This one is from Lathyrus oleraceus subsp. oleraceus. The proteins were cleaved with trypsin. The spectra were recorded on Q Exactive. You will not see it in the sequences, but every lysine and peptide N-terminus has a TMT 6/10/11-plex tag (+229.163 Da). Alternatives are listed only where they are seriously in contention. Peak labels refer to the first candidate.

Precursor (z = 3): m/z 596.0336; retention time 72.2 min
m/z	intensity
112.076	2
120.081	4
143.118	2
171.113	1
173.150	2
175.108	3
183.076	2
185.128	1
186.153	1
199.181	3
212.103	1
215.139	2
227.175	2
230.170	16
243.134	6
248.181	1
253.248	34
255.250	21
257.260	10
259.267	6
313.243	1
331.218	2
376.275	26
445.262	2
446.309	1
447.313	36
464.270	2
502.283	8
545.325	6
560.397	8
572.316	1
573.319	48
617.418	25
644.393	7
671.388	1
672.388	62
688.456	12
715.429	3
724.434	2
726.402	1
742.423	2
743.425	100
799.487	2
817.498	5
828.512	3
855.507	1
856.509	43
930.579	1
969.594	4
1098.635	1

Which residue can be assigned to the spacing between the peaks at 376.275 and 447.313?
The step is 71.038; alanine (A) has residue mass 71.037 and matches it.

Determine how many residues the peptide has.
It has 14 residues.

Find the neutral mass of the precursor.
1785.079 Da, which is the difference m/z − 1.00728 multiplied by 3.

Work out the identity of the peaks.
376.275 = y1 +K; 447.313 = y2 +A; 560.397 = y3 +L; 617.418 = y4 +G; 688.456 = y5 +A; 817.498 = y6 +E; 930.579 = y7 +L; 331.218 = b1 +T; 445.262 = b2 +N; 502.283 = b3 +G; 573.319 = b4 +A; 672.388 = b5 +V; 743.425 = b6 +A; 856.509 = b7 +L; 969.594 = b8 +L; 1098.635 = b9 +E; 799.487 = y6-18; 726.402 = b6-17; 545.325 = a4; 644.393 = a5; 715.429 = a6; 828.512 = a7; 143.118 = AV-28 internal; 171.113 = AV internal; 185.128 = AL internal; 199.181 = LL-28 internal; 215.139 = LE-28 internal; 227.175 = LL internal; 243.134 = LE internal; 230.170 = intact tag

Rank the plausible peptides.
TNGAVALLEAGLAK
Confidence in the match: near certain, 99%